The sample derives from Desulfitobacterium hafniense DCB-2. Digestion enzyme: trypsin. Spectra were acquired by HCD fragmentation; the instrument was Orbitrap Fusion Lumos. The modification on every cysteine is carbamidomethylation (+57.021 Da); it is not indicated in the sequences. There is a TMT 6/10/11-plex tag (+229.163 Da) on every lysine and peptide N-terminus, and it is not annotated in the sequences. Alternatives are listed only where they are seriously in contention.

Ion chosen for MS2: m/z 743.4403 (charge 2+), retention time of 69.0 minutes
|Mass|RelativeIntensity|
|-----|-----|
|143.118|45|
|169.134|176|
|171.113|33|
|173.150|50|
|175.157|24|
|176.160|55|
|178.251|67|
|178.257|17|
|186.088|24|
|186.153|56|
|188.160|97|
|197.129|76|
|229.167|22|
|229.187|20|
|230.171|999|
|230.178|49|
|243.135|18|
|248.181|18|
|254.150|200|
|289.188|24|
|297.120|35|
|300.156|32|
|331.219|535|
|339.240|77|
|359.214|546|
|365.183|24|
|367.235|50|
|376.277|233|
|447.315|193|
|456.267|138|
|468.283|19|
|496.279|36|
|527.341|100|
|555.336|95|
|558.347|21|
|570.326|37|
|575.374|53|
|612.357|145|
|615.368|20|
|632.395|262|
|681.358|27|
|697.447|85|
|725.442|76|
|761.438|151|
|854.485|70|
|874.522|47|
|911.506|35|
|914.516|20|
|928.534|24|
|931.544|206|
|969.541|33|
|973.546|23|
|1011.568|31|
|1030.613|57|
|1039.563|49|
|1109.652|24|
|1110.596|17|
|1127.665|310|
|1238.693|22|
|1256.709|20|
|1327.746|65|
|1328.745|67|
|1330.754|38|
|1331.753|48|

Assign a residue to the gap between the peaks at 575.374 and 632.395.
A difference of 57.021 is observed; it matches glycine (G), residue mass 57.021.

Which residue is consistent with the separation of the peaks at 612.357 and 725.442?
The gap comes to 113.085. The residue that fits is leucine or isoleucine (L/I), residue mass 113.084.

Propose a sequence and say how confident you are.
EPVGLEGQAK
ID confidence: 99%

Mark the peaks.
y1 at 376.277, y2 at 447.315, y3 at 575.374, y4 at 632.395, y5 at 761.438, y6 at 874.522, y7 at 931.544, y8 at 1030.613, y9 at 1127.665, b1 at 359.214, b2 at 456.267, b3 at 555.336, b4 at 612.357, b5 at 725.442, b6 at 854.485, b7 at 911.506, b8 at 1039.563, b9 at 1110.596, y3-NH3 at 558.347, y4-NH3 at 615.368, y7-NH3 at 914.516, y9-H2O at 1109.652, a1 at 331.219, a3 at 527.341, a5 at 697.447, a8 at 1011.568, GL-CO internal at 143.118, PV-CO internal at 169.134, GL internal at 171.113, GQ internal at 186.088, PV internal at 197.129, LE internal at 243.135, PVG internal at 254.150, GLE internal at 300.156, PVGL internal at 367.235, PVGLE internal at 496.279, cleaved tag at 230.171

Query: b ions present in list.
b1, b2, b3, b4, b5, b6, b7, b8 and b9.